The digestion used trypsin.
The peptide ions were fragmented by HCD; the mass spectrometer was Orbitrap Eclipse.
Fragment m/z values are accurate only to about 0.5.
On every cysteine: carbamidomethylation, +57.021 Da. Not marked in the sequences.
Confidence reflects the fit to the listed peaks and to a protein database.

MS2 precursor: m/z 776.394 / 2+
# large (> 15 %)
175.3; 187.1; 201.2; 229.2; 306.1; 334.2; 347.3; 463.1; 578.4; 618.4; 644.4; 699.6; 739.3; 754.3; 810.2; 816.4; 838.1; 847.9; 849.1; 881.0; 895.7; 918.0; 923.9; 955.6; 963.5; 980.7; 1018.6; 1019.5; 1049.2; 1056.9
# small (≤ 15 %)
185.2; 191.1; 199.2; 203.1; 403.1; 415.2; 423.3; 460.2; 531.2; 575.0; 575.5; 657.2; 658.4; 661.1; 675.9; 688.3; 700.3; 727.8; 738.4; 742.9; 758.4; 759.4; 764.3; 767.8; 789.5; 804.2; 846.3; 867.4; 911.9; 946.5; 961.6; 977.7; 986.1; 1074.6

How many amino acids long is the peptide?
13 residues.

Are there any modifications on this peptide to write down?
No, none.

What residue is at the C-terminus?
R, that is, arginine.

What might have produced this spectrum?
FAQLEFQLGDVER
Certainty: 0.99
Alternative assignments: none

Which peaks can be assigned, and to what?
y1 at 175.3, a2 at 191.1, b2-H2O at 201.2, b3 at 347.3, y3 at 403.1, b4 at 460.2, y6 at 688.3, y7 at 816.4, y8-NH3 at 946.5, y8 at 963.5, b8 at 977.7, y9-H2O at 1074.6